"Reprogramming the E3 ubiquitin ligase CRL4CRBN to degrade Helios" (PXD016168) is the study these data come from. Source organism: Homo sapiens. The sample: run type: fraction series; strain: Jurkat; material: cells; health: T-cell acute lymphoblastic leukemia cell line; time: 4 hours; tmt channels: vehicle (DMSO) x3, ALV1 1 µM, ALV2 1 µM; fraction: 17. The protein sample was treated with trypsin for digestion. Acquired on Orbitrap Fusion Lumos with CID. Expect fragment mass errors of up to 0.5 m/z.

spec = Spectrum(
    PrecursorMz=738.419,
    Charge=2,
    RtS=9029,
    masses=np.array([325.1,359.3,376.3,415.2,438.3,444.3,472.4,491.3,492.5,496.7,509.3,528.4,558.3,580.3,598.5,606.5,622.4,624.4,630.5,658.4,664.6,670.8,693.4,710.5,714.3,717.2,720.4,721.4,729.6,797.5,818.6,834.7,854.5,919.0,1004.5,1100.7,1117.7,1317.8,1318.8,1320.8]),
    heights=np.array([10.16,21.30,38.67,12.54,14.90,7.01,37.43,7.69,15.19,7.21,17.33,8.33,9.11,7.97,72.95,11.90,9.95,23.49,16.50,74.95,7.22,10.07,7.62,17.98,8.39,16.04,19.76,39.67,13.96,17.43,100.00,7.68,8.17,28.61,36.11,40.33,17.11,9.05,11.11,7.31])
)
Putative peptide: (tmt)-ELWPVMDK(tmt)
Match probability: 0.99
Not ruled out: n/a
Modified residues: a TMT 6/10/11-plex tag on the N-terminus and a TMT 6/10/11-plex tag on K8
Molecular formula: C63[13C]8H112N12[15N]2O17S
Explained intensity: 55%
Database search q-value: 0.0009
Protein: Little elongation complex subunit 1 (ICE1, Q9Y2F5)
Position in protein: 2140-2147
Protein's organism: Homo sapiens
Observed mass: 1474.823 Da
Order taken from the database: none
Ion assignments:
y5: 818.6
b3: 658.4
b7: 1100.7
y4: 721.4
y1: 376.3
b2: 472.4
y6: 1004.5
b1: 359.3
y7: 1117.7
a3: 630.5
prec-H2O++: 729.6
y3: 622.4
b5: 854.5
y2: 491.3
a2: 444.3